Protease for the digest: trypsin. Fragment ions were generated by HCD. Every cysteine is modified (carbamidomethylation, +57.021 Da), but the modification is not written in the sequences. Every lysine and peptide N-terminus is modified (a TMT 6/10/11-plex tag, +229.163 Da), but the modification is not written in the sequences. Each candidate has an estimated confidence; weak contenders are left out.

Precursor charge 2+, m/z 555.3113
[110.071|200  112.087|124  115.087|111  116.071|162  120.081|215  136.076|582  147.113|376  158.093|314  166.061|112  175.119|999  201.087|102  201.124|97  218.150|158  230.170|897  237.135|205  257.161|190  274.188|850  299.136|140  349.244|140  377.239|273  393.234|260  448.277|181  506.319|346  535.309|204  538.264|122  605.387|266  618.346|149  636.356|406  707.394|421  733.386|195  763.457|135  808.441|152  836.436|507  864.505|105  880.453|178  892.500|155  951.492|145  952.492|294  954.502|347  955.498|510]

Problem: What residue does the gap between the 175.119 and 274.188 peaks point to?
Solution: The interval measures 99.069 and matches valine (V), residue mass 99.068.

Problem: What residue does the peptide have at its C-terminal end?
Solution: Arginine, symbol R.

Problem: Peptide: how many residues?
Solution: 8 residues.

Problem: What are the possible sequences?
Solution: FASTAEVR
Probability: 99%

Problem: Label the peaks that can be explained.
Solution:
ion	m/z
y1	175.12
y2	274.19
y7	733.39
b1	377.24
b2	448.28
b3	535.31
b4	636.36
b5	707.39
b6	836.44
y1-NH3	158.09
y2-NH3	257.16
b4-H2O	618.35
a1	349.24
a6	808.44
int(AE)	201.09
immonium R-NH3	112.09
immonium F	120.08
cleaved tag	230.17

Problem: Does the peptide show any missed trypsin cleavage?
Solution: None were missed.